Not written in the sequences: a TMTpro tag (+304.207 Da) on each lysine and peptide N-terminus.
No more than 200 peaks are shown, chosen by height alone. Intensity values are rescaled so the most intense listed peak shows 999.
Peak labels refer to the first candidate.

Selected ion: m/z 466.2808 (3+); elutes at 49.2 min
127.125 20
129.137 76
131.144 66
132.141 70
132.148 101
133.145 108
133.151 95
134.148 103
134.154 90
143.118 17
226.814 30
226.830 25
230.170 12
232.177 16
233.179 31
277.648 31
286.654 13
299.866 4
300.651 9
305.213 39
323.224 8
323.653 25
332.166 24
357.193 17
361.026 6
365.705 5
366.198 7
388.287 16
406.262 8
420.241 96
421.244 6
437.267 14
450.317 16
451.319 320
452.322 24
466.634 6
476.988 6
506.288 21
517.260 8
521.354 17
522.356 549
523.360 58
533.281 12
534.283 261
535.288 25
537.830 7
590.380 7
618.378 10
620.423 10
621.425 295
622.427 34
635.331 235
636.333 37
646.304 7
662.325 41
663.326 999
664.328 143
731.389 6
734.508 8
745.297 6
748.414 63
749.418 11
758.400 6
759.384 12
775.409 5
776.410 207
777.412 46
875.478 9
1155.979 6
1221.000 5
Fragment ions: 451.32: y1, 522.36: y2, 621.43: y3, 734.51: y4, 420.24: b1, 534.28: b2, 663.33: b3, 776.41: b4, 875.48: b5, 517.26: b2-NH3, 646.30: b3-NH3, 758.40: b4-H2O, 759.38: b4-NH3, 506.29: a2, 635.33: a3, 748.41: a4, 305.21: tag ion, 127.13: tag reporter, 129.14: tag reporter, 131.14: tag reporter, 132.14: tag reporter, 132.15: tag reporter, 133.15: tag reporter, 133.15: tag reporter, 134.15: tag reporter, 134.15: tag reporter, 421.24: b1 13C, 452.32: y1 13C, 523.36: y2 13C, 535.29: b2 13C, 622.43: y3 13C, 636.33: a3 13C, 664.33: b3 13C, 749.42: a4 13C, 777.41: b4 13C
Best hit: DNEIVAK
Confidence: very strong
PTMs: only the fixed ones; Elemental formula: C49[13C]14H107N11[15N]4O19; Calculated monoisotopic mass: 1395.8219 Da; Precursor error: -0.9 ppm; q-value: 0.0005; Precursor neutral mass: 1395.821 Da; Order taken from the database: none

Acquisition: Proteins were subjected to digestion with trypsin. MS/MS acquired on Orbitrap Fusion Lumos.